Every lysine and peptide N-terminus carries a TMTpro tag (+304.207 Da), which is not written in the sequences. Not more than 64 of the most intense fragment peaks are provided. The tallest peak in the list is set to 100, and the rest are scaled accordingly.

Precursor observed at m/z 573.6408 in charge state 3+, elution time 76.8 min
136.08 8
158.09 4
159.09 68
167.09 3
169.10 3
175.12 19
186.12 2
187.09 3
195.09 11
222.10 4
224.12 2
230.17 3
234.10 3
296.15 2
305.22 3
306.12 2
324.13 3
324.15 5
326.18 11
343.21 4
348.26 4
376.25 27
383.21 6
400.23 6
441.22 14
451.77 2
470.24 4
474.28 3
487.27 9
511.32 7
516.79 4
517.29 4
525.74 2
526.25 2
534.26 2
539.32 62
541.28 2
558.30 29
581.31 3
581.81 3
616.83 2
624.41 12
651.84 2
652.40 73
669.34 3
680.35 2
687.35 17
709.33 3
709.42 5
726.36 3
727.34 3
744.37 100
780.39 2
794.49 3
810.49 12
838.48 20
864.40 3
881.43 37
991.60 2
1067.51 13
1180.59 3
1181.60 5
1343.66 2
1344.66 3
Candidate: AYLWHGEASGPAR
Assignment confidence: very high
Intensity explained: 94%
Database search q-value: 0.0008
Neutral mass: 1717.901 Da
Order not fixed by the main ion series: P11-A12
Fragment annotation: 744.37 y8, 652.40 b3, 159.09 immonium W, 539.32 b2, 881.43 y9, 558.30 y6, 376.25 b1, 838.48 b4, 175.12 y1, 687.35 y7, 441.22 y9++, 1067.51 y10, 624.41 a3, 810.49 a4, 195.09 internal HG, 326.18 y3-NH3, 487.27 y5, 136.08 immonium Y, 511.32 a2, 383.21 y4-NH3, 400.23 y4, 324.15 internal WH, 1181.60 y11 13C, 348.26 a1, 158.09 y1-NH3, 517.29 b6++ 13C, 516.79 b6++, 470.24 y5-NH3, 343.21 y3, 1180.59 y11, 581.81 b7++ 13C, 324.13 internal HGE, 726.36 y8-H2O, 305.22 tag ion, 581.31 b7++, 864.40 y9-NH3, 727.34 y8-NH3, 167.09 internal HG-CO, 1344.66 y12 13C, 169.10 internal PA, 669.34 y7-H2O, 534.26 y10++, 541.28 y6-NH3, 1343.66 y12, 296.15 internal WH-CO, 616.83 b8++, 526.25 y10-NH3++ 13C, 525.74 y10-NH3++, 306.12 internal HGE-H2O

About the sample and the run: Taxon: Mus musculus. Sample details: run type: fraction series; material: hippocampus; fraction: 6. Peptides were generated by digestion with trypsin. Instrument = Orbitrap Exploris 480; fragmentation = HCD.